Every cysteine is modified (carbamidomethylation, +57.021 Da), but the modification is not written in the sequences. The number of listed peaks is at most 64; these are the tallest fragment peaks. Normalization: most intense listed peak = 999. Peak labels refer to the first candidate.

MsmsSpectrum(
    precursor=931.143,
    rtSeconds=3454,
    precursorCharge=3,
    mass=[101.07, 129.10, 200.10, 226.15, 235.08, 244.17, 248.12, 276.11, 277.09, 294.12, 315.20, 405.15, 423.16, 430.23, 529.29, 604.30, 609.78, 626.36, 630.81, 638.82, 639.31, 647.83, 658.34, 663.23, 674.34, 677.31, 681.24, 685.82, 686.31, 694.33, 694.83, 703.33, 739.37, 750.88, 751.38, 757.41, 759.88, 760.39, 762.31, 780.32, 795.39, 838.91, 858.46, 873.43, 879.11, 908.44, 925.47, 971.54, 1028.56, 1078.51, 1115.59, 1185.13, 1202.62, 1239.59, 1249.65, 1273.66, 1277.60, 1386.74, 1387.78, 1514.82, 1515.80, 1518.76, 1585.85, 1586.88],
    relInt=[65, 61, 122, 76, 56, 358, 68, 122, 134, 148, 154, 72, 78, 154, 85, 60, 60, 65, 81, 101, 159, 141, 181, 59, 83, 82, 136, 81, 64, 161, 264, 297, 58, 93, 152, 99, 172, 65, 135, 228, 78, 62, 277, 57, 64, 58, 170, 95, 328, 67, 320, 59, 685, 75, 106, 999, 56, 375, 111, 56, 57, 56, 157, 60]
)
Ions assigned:
| m/z | ion |
|---|---|
| 244.17 | y2 |
| 315.20 | y3 |
| 430.23 | y4 |
| 529.29 | y5 |
| 658.34 | y6 |
| 757.41 | y7 |
| 858.46 | y8 |
| 971.54 | y9 |
| 1028.56 | y10 |
| 1115.59 | y11 |
| 1202.62 | y12 |
| 1273.66 | y13 |
| 1386.74 | y14 |
| 1514.82 | y15 |
| 1585.85 | y16 |
| 1185.13 | y23++ |
| 1249.65 | y24++ |
| 294.12 | b2 |
| 423.16 | b3 |
| 681.24 | b5 |
| 780.32 | b6 |
| 1078.51 | b9 |
| 1277.60 | b11 |
| 639.31 | b11++ |
| 703.33 | b12++ |
| 1518.76 | b13 |
| 759.88 | b13++ |
| 795.39 | b14++ |
| 838.91 | b15++ |
| 129.10 | y1-H2O |
| 226.15 | y2-H2O |
| 276.11 | b2-H2O |
| 277.09 | b2-NH3 |
| 405.15 | b3-H2O |
| 663.23 | b5-H2O |
| 762.31 | b6-H2O |
| 694.33 | b12-H2O++ |
| 694.83 | b12-NH3++ |
| 750.88 | b13-H2O++ |
| 751.38 | b13-NH3++ |
| 873.43 | b16-H2O++ |
| 925.47 | precursor-NH3+++ |
| 200.10 | internal-QA |
| 101.07 | imm Q |
Assignment: [Acetyl]-NHEEEVKGLQAQIASSGLTVEVDAPK
Posterior probability: 99%
Modifications: acetylation on the N-terminus; Formula: C119H195N33O44; Monoisotopic mass: 2790.4036 Da; Share of listed intensity explained: 84%; Bonds covered: 20 of 25; Protein: Keratin, type I cytoskeletal 18 (KRT18, P05783); Position in protein: 216-241; Order taken from the database: N1-H2, K7-L9, P25-K26

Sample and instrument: Organism: Homo sapiens. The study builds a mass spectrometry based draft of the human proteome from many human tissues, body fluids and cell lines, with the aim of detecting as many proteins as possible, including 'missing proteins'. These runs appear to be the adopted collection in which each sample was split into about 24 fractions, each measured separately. Protease: trypsin. These are HCD spectra.